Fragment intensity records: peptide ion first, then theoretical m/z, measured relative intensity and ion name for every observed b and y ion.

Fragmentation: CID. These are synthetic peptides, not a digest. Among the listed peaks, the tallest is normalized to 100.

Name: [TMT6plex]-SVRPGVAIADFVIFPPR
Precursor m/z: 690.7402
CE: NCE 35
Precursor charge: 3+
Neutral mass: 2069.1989
No.  m/z  Abund  assignment
1  286.690  2  b3++
2  317.202  1  b1
3  363.727  1  b5++
4  369.224  8  y3
5  413.261  1  b6++
6  416.271  1  b2
7  448.779  4  b7++
8  505.321  6  b8++
9  516.293  11  y4
10  540.840  6  b9++
11  572.372  2  b3
12  598.353  100  b10++
13  629.377  15  y5
14  669.424  2  b4
15  671.888  31  b11++
16  672.887  7  y12++
17  721.422  40  b12++
18  728.445  8  y6
19  777.964  30  b13++
20  825.514  1  b6
21  851.498  11  b14++
22  875.514  34  y7
23  877.509  7  y16++
24  896.552  1  b7
25  948.551  2  b16++
26  990.541  5  y8
27  1009.636  1  b8
28  1061.578  5  y9
29  1080.673  1  b9
30  1174.662  2  y10
31  1195.700  1  b10
32  1245.699  1  y11
33  1342.768  1  b11
34  1498.842  1  y14
//

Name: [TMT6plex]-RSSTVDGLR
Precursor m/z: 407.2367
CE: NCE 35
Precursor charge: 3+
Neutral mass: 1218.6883
No.  m/z  Abund  assignment
1  173.116  1  y3++
2  175.119  21  y1
3  193.639  4  b1++
4  230.629  4  y4++
5  237.155  3  b2++
6  280.164  2  y5++
7  280.671  3  b3++
8  288.203  2  y2
9  331.195  4  b4++
10  345.224  55  y3
11  374.203  1  y7++
12  380.729  7  b5++
13  386.271  16  b1
14  417.719  2  y8++
15  438.243  100  b6++
16  460.251  21  y4
17  466.754  29  b7++
18  473.303  2  b2
19  523.296  35  b8++
20  559.320  8  y5
21  560.335  3  b3
22  660.367  3  y6
23  661.383  2  b4
24  747.400  2  y7
25  932.500  2  b7
//

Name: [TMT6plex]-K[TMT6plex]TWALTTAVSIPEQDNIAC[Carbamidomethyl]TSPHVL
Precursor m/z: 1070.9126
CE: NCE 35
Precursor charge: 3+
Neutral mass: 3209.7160
No.  m/z  Abund  assignment
1  437.781  3  b3++
2  465.282  5  y4
3  473.300  5  b4++
4  529.842  7  b5++
5  552.314  3  y5
6  580.366  15  b6++
7  587.428  5  b1
8  613.795  3  y11++
9  630.889  15  b7++
10  653.362  5  y6
11  666.408  52  b8++
12  715.942  77  b9++
13  742.346  2  y13++
14  759.458  62  b10++
15  790.872  28  y14++
16  813.392  10  y7
17  816.000  13  b11++
18  847.414  3  y15++
19  864.527  3  b12++
20  874.555  3  b3
21  884.429  18  y8
22  890.930  13  y16++
23  929.048  5  b13++
24  940.465  7  y17++
25  945.592  8  b4
26  993.077  5  b14++
27  997.514  8  y9
28  1026.507  18  y19++
29  1050.591  12  b15++
30  1058.676  5  b5
31  1107.612  7  b16++
32  1111.556  7  y10
33  1133.573  5  y21++
34  1159.724  3  b6
35  1164.154  12  b17++
36  1199.673  20  b18++
37  1226.583  5  y11
38  1260.772  2  b7
39  1262.131  2  y23++
40  1279.688  7  b19++
41  1330.212  7  b20++
42  1331.809  3  b8
43  1354.642  2  y12
44  1373.728  7  b21++
45  1430.877  8  b9
46  1483.685  3  y13
47  1517.909  5  b10
48  1580.737  100  y14
49  1630.993  12  b11
50  1693.821  3  y15
51  1780.853  8  y16
52  1985.147  2  b14
//

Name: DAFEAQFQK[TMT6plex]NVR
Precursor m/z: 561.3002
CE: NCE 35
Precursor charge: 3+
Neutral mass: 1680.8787
No.  m/z  Abund  assignment
1  175.119  5  y1
2  187.071  4  b2
3  274.187  5  y2
4  334.140  11  b3
5  373.248  16  y4++
6  388.230  12  y3
7  437.277  26  y5++
8  463.182  13  b4
9  510.811  41  y6++
10  534.219  13  b5
11  574.841  32  y7++
12  610.359  92  y8++
13  647.835  11  b9++
14  662.278  9  b6
15  674.880  100  y9++
16  704.857  9  b10++
17  745.488  7  y4
18  748.415  74  y10++
19  754.391  28  b11++
20  809.346  7  b7
21  937.405  3  b8
//

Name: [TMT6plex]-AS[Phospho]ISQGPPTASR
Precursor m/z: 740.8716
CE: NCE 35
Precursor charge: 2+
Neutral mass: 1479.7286
No.  m/z  Abund  assignment
1  262.151  3  y2
2  301.207  23  b1
3  314.674  2  y6++
4  333.188  8  y3
5  343.185  2  y7++
6  407.214  1  y8++
7  434.236  1  y4
8  468.206  17  b2
9  507.272  4  y10++
10  531.289  12  y5
11  581.290  14  b3
12  628.341  73  y6
13  668.322  20  b4
14  685.363  87  y7
15  796.380  32  b5
16  813.421  33  y8
17  853.402  38  b6
18  900.453  100  y9
19  950.455  7  b7
20  1013.537  91  y10
21  1047.507  1  b8
22  1148.555  2  b9
23  1180.536  5  y11
24  1219.592  3  b10
25  1306.624  10  b11
//

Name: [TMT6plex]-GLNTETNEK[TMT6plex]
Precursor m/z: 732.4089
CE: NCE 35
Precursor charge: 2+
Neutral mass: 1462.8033
No.  m/z  Abund  assignment
1  287.192  20  b1
2  376.276  100  y1
3  400.276  25  b2
4  505.318  25  y2
5  514.319  48  b3
6  589.317  8  y8++
7  615.366  33  b4
8  619.361  35  y3
9  720.409  77  y4
10  744.409  57  b5
11  845.457  22  b6
12  849.452  25  y5
13  950.499  33  y6
14  959.500  25  b7
15  1064.542  48  y7
16  1088.542  62  b8
17  1177.626  13  y8
//

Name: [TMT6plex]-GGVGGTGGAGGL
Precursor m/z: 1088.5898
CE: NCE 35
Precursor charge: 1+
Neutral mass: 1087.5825
No.  m/z  Abund  assignment
1  431.225  3  y6
2  443.282  14  b3
3  500.303  17  b4
4  532.273  2  y7
5  557.324  22  b5
6  589.294  2  y8
7  646.315  3  y9
8  658.372  37  b6
9  715.394  37  b7
10  772.415  81  b8
11  843.452  100  b9
12  900.474  65  b10
13  957.495  75  b11
//

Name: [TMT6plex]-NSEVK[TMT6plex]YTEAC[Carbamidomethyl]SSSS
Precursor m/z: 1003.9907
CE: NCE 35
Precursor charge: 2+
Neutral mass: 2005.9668
No.  m/z  Abund  assignment
1  344.213  12  b1
2  431.245  6  b2
3  527.177  8  y5
4  560.288  34  b3
5  598.214  8  y6
6  640.866  31  b7++
7  659.356  19  b4
8  674.816  6  y10++
9  705.387  75  b8++
10  724.350  5  y11++
11  727.256  11  y7
12  740.906  67  b9++
13  820.921  100  b10++
14  828.304  8  y8
15  832.388  12  y13++
16  864.437  64  b11++
17  907.953  98  b12++
18  951.469  97  b13++
19  991.367  8  y9
20  1016.614  30  b5
21  1179.677  19  b6
22  1280.725  16  b7
23  1348.625  19  y10
24  1409.768  27  b8
25  1447.694  25  y11
26  1480.805  23  b9
27  1576.736  2  y12
28  1640.835  8  b10
29  1663.768  8  y13
30  1814.900  3  b12
//

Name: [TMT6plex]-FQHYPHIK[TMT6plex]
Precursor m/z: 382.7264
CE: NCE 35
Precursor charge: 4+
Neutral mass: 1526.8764
No.  m/z  Abund  assignment
1  245.184  22  y2++
2  313.713  41  y3++
3  321.682  19  b3++
4  341.869  21  y6+++
5  347.182  36  b6+++
6  362.239  33  y4++
7  376.276  60  y1
8  377.239  13  b1
9  403.213  18  b4++
10  443.771  23  y5++
11  451.740  3  b5++
12  489.360  28  y2
13  505.297  23  b2
14  512.300  21  y6++
15  520.269  100  b6++
16  626.419  2  y3
17  642.356  10  b3
18  723.471  5  y4
19  805.419  11  b4
//

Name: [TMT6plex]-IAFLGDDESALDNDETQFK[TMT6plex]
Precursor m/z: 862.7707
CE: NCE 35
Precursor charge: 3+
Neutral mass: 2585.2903
No.  m/z  Abund  assignment
1  326.205  4  y3++
2  343.254  22  b1
3  376.276  93  y1
4  414.291  22  b2
5  441.250  1  y5++
6  498.764  3  y6++
7  523.344  100  y2
8  555.785  7  y7++
9  561.360  19  b3
10  613.299  12  y8++
11  651.403  41  y3
12  669.841  3  y9++
13  674.444  30  b4
14  705.359  16  y10++
15  731.465  13  b5
16  748.875  14  y11++
17  752.450  41  y4
18  813.396  17  y12++
19  846.492  25  b6
20  870.910  3  y13++
21  881.493  13  y5
22  928.423  7  y14++
23  956.934  17  y15++
24  961.519  9  b7
25  996.520  14  y6
26  1013.476  4  y16++
27  1087.010  3  y17++
28  1090.562  25  b8
29  1110.563  13  y7
30  1122.529  10  y18++
31  1177.594  32  b9
32  1225.590  20  y8
33  1248.631  35  b10
34  1338.674  6  y9
35  1361.715  29  b11
36  1409.711  1  y10
37  1476.742  12  b12
38  1496.743  4  y11
39  1590.785  4  b13
40  1705.812  3  b14
//

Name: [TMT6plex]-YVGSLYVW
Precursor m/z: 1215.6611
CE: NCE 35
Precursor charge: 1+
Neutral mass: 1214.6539
No.  m/z  Abund  assignment
1  393.234  15  b1
2  492.302  20  b2
3  549.323  12  b3
4  636.355  32  b4
5  724.366  2  y6
6  749.440  59  b5
7  912.503  100  b6
8  1011.571  95  b7
//

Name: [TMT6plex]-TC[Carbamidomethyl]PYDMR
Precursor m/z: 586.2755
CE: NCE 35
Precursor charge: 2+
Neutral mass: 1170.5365
No.  m/z  Abund  assignment
1  175.119  2  y1
2  306.159  80  y2
3  331.218  2  b1
4  491.249  5  b2
5  681.302  2  y5
6  751.365  3  b4
7  841.333  2  y6
8  866.392  100  b5
9  997.432  3  b6
//